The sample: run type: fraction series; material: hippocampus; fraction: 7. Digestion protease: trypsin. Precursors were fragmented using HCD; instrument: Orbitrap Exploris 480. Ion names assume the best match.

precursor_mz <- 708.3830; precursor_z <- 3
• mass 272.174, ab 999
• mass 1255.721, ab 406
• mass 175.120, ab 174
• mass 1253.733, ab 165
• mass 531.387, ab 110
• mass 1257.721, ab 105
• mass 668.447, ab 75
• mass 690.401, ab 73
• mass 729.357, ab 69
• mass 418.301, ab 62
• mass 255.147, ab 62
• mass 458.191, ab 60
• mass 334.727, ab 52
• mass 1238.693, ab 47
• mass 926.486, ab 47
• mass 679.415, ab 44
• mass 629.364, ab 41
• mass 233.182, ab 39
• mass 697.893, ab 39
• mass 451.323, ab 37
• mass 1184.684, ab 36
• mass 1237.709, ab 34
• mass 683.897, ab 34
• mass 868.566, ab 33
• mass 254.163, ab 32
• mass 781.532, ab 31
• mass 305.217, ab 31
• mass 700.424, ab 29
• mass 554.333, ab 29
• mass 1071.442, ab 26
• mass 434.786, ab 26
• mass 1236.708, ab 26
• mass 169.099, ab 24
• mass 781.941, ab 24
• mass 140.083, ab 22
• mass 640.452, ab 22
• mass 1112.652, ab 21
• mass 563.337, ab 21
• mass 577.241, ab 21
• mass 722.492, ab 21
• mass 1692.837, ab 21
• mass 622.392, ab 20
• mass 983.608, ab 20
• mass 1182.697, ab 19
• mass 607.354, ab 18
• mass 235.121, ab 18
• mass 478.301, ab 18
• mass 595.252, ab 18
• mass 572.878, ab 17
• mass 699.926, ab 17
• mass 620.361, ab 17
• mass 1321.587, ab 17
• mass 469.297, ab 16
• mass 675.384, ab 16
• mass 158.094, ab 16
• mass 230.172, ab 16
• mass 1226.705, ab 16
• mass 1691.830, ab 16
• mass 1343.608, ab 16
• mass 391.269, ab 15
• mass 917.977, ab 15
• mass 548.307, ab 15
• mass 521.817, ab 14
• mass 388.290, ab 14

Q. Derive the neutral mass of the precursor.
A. 2122.127 Da, the result of (m/z minus 1.00728) times 3.

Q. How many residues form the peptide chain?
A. Residues: 17.

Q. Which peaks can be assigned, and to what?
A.
175.120 y1 +R
272.174 y2 +P
729.357 y7
418.301 b1 +(tmtpro)-L
531.387 b2 +L
668.447 b3 +H
334.727 b3++
781.532 b4 +L
391.269 b4++
868.566 b5 +S
434.786 b5++
478.301 b6++ +S
521.817 b7++ +S
1257.721 b9 +TN
629.364 b9++
697.893 b10++ +H
781.941 b12++ +PA
926.486 b15++ +SSD
158.094 y1-NH3
254.163 y2-H2O
255.147 y2-NH3
469.297 b6-H2O++
563.337 b8-H2O++
620.361 b9-H2O++
917.977 b15-NH3++
640.452 a3
169.099 PA internal
235.121 HP internal
458.191 PASSD internal
305.217 cleaved tag

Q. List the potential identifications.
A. (tmtpro)-LLHLSSSTNHPASSDPR [near certain, 99%]

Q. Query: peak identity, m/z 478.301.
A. For m/z 478.301, the assignment is b6++: the first 6 residues (LLHLSS), charge 2+.

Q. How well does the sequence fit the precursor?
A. The m/z should be 708.3770 in theory, so the error is +8.5 ppm.

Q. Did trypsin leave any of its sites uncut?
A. Zero.

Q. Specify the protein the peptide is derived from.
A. Cyclin-dependent kinase-like 5 (Cdkl5, Q3UTQ8), residues 842 to 858.